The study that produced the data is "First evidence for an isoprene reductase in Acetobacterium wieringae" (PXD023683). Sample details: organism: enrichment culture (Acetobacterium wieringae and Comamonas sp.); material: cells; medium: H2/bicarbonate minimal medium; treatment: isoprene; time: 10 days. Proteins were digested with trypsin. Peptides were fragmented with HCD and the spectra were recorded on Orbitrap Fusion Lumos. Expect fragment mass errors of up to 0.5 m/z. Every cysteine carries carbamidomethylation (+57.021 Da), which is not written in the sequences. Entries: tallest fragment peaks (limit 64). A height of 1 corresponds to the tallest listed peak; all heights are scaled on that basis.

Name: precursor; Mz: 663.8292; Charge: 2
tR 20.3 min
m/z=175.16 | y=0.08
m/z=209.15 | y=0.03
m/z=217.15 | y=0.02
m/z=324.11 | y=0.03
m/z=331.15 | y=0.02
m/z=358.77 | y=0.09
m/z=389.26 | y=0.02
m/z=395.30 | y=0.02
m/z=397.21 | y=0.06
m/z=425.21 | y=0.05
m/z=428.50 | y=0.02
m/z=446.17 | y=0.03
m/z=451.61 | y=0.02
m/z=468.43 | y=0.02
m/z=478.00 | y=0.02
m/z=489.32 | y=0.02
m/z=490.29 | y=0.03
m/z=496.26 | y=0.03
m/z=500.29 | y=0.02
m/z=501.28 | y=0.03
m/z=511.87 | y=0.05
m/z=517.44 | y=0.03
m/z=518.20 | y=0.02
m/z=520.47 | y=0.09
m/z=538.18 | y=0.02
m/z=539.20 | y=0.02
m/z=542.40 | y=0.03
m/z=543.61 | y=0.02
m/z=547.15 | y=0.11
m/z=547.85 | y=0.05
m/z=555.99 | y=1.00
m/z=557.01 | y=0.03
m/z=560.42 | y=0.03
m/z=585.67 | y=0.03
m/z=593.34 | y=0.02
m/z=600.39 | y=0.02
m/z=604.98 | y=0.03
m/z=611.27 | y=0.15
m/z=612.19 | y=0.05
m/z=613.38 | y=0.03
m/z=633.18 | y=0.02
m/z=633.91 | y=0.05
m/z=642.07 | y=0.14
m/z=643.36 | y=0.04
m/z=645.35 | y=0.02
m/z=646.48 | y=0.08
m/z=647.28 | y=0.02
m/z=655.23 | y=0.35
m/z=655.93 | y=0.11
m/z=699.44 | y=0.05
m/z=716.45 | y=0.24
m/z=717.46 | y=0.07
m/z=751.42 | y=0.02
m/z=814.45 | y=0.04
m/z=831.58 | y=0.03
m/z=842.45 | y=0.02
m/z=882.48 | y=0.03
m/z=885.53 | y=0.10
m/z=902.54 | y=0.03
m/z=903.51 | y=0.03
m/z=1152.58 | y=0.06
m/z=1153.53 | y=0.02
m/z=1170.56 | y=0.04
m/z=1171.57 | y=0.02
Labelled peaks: 175.16 = y1, 716.45 = y6, 358.77 = y6²⁺, 831.58 = y7, 902.54 = y8, 520.47 = y9²⁺, 555.99 = y10²⁺, 217.15 = b2, 425.21 = b4, 496.26 = b5, 611.27 = b6, 882.48 = b9, 1152.58 = b11, 699.44 = y6-NH3, 814.45 = y7-NH3, 885.53 = y8-NH3, 397.21 = a4, 655.23 = prec-H2O²⁺, 612.19 = b6 isotope, 717.46 = y6 isotope, 1153.53 = b11 isotope
Interpretation: TDAHADSAINRR
Reliability: 99%
Other contenders: n/a
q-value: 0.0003
Neutral mass: 1325.644 Da
Residues whose order the peaks leave open: T1-D2, S7-I9, N10-R11